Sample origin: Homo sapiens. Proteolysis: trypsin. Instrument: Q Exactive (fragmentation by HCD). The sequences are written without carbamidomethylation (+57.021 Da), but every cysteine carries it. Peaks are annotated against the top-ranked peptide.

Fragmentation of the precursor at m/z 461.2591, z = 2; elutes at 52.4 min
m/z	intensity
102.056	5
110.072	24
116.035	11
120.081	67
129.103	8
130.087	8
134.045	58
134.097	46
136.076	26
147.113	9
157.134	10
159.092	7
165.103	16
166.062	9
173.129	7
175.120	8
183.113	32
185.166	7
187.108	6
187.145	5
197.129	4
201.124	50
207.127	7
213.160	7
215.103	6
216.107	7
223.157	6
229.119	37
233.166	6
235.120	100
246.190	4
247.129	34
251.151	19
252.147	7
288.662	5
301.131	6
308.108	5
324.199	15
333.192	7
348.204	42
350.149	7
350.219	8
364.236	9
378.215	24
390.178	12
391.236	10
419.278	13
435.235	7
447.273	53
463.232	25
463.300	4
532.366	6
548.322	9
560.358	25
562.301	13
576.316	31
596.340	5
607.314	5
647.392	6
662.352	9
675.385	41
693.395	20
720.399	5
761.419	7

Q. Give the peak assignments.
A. [(134.045, "y1 +D"), (247.129, "y2 +L"), (596.340, "y5 +HLV"), (693.395, "y6 +P"), (229.119, "b2 +LD"), (463.232, "b4 +PH"), (576.316, "b5 +L"), (288.662, "b5^2"), (675.385, "b6 +V"), (116.035, "y1-H2O"), (201.124, "a2"), (435.235, "a4"), (548.322, "a5"), (647.392, "a6"), (348.204, "int(PHL)"), (350.149, "int(DPH)"), (350.219, "int(HLV)"), (447.273, "int(PHLV)"), (560.358, "int(PHLVL)"), (110.072, "imm H")]

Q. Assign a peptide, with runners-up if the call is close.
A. LDPHLVLD
Confidence: confident